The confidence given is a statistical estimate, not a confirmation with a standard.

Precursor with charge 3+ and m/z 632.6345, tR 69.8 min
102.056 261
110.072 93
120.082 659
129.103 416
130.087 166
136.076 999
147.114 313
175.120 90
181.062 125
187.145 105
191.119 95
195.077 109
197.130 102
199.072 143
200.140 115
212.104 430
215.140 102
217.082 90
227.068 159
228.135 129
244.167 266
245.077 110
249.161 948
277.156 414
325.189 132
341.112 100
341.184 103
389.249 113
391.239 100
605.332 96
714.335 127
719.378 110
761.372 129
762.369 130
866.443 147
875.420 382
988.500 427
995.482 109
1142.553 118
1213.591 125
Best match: EDNPNIAFEFNSENKK, very high
Precursor mass error: +6.3 ppm
Intensity explained: 41%
Protein: Uncharacterized protein (CAALFM_C200400CA, A0A1D8PG37)
Residues the ladder does not order: E1-D2, N3-I6, S12-E13, N14-K15
Assigned peaks: y1 147.114 | y3 389.249 | y5 605.332 | y6 719.378 | y7 866.443 | y8 995.482 | y9 1142.553 | y10 1213.591 | b2 245.077 | y1-H2O 129.103 | y1-NH3 130.087 | y15-NH3(2+) 875.420 | b2-H2O 227.068 | b3-H2O 341.112 | a1 102.056 | a2 217.082 | internal PNI 325.189 | F immonium 120.082

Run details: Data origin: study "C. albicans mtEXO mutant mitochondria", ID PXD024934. Sampled organism(s): Candida albicans. Sample details: material: isolated mitochondria; extract: FASP trypsin digest. The peptides come from proteins digested with trypsin. Acquisition: HCD on LTQ Orbitrap Elite.